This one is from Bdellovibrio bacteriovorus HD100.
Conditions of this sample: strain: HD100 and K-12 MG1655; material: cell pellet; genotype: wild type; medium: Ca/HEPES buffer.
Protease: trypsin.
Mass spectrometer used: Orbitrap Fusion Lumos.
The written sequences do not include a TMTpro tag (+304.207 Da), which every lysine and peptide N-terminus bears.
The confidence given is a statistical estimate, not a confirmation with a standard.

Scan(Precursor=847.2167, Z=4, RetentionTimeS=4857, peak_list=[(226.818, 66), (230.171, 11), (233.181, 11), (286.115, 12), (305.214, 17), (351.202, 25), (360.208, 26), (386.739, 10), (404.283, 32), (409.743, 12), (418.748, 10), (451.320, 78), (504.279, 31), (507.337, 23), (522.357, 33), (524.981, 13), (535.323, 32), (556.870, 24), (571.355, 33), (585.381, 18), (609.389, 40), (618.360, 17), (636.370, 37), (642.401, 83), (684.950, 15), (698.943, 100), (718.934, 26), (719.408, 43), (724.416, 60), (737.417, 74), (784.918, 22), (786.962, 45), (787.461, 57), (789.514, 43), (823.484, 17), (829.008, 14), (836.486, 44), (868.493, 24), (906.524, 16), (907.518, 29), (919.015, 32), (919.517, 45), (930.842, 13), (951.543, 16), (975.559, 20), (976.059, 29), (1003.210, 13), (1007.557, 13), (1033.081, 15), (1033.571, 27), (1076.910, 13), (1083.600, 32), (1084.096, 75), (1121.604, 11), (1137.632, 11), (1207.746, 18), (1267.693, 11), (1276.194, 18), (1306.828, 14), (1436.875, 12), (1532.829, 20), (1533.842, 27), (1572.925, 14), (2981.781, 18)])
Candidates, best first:
- VMTTVNGNVTDITYHEVFGKPVSIR - 0.99
Theoretical neutral mass: 3384.8361 Da | Bonds covered: 16 of 24 | Species: Bdellovibrio bacteriovorus | Measured neutral mass: 3384.838 Da | Residues the ladder does not order: N6-G7, H15-E16, F18-K20, P21-R25
Ions assigned:
m/z 286.115: internal NGN
m/z 305.214: cleaved tag
m/z 404.283: b1
m/z 524.981: y11^3
m/z 535.323: b2
m/z 571.355: y5
m/z 618.360: b3-18
m/z 636.370: b3
m/z 719.408: b4-18
m/z 737.417: b4
m/z 786.962: y11^2
m/z 787.461: y11^2 isotope
m/z 836.486: b5
m/z 868.493: y12^2
m/z 919.015: y13^2
m/z 919.517: y13^2 isotope
m/z 975.559: y14^2
m/z 976.059: y14^2 isotope
m/z 1007.557: b7
m/z 1033.081: y15^2
m/z 1083.600: y16^2
m/z 1084.096: y16^2 isotope
m/z 1121.604: b8
m/z 1207.746: y8
m/z 1306.828: y9
m/z 1572.925: y11